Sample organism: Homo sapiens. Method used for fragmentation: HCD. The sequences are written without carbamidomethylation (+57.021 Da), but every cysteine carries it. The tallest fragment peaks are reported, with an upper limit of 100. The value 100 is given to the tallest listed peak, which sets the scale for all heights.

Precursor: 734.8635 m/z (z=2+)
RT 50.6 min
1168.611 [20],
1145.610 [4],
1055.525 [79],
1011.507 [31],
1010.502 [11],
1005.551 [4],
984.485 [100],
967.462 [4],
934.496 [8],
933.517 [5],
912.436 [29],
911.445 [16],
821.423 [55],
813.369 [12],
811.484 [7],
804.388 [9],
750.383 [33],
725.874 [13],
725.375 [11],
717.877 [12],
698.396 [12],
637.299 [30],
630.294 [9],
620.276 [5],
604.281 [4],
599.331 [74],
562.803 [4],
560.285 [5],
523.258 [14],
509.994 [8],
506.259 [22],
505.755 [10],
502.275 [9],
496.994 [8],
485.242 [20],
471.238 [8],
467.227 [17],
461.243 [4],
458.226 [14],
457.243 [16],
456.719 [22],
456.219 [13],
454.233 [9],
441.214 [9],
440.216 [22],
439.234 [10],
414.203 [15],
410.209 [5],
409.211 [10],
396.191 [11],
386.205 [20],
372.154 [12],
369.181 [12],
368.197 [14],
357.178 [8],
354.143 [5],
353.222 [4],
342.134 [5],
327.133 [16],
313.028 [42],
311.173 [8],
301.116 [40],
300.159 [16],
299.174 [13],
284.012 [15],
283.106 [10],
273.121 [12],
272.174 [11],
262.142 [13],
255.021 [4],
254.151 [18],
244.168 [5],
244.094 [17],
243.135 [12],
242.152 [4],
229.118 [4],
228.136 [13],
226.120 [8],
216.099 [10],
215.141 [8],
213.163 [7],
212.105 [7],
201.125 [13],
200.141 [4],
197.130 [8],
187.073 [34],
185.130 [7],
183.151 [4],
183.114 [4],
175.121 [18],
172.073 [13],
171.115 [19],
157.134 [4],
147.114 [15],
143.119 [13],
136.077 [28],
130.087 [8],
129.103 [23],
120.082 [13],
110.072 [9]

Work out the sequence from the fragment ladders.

A precursor at m/z 734.8635 with charge 2+ means a neutral mass of 1467.712 Da.

y series read C-terminus first; origin at water plus a proton (19.018):
y1 147.114: +128.096 = K
y2 262.142: +115.028 = D
y3 409.211: +147.069 = F
y4 523.258: +114.047 = N
y5 637.299: +114.041 = N
y6 750.383: +113.084 = L/I
y7 821.423: +71.040 = A
y8 984.485: +163.062 = Y
y9 1055.525: +71.040 = A
y10 1168.611: +113.086 = L/I
From: last y ion; to: whole peptide (MH+); difference: 300.11 = a mass that would fit H + Y, or N + W

Beginning at a proton (1.007), read the b ions from the N-terminus:
b(n) 172.073: +171.066 = a mass that would fit G + N
b(n) 301.116: +129.043 = E
b(n) 414.203: +113.087 = L/I
b(n) 485.242: +71.039 = A

That gives {171.066}ELAYALNNFDK; these steps do not settle the rest. Any L could be I.

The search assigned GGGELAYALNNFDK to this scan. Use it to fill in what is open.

171.066: GGG, 171.064 by calculation
Whole peptide: calculated 1467.699 Da, measured 1467.712.

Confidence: 0.99
Peak assignments: 120.082: imm(F); 129.103: y1-18; 130.087: y1-17; 136.077: imm(Y); 147.114: y1; 172.073: b3; 244.094: internal GGE; 262.142: y2; 273.121: a4; 283.106: b4-18; 299.174: internal ALN; 300.159: internal GEL; 301.116: b4; 357.178: internal GGEL; 386.205: a5; 396.191: b5-18; 409.211: y3; 414.203: b5; 457.243: a6; 467.227: b6-18; 485.242: b6; 523.258: y4; 620.276: y5-17; 630.294: b7-18; 637.299: y5; 750.383: y6; 804.388: y7-17; 821.423: y7; 967.462: y8-17; 984.485: y8; 1055.525: y9; 1168.611: y10